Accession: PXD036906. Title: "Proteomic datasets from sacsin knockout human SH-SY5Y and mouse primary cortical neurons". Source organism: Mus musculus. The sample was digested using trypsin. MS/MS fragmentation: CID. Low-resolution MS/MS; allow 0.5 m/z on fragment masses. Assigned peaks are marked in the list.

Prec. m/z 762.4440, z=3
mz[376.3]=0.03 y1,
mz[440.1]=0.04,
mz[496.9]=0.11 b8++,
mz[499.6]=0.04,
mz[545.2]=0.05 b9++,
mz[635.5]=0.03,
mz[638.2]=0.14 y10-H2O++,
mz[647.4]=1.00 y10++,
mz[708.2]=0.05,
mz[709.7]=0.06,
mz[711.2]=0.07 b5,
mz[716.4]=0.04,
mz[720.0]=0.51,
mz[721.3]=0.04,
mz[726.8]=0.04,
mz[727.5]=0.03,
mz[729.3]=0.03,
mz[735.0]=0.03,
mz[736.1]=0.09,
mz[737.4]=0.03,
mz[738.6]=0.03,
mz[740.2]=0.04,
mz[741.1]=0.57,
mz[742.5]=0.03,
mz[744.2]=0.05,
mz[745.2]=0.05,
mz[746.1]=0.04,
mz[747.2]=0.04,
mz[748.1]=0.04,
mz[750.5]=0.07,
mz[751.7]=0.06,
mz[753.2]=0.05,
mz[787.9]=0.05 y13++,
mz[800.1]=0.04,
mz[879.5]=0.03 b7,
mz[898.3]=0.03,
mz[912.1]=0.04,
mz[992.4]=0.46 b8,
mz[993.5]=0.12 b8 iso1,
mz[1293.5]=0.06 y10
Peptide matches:
#1 (tmt)-EIPAAPALPPTPTPTPEK(tmt) (prob. 90%)
Chemical formula: C100[13C]8H175N21[15N]2O30; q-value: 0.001; Protein's organism: Mus musculus; Order taken from the database: E1-A5, P6-A7, P10-E17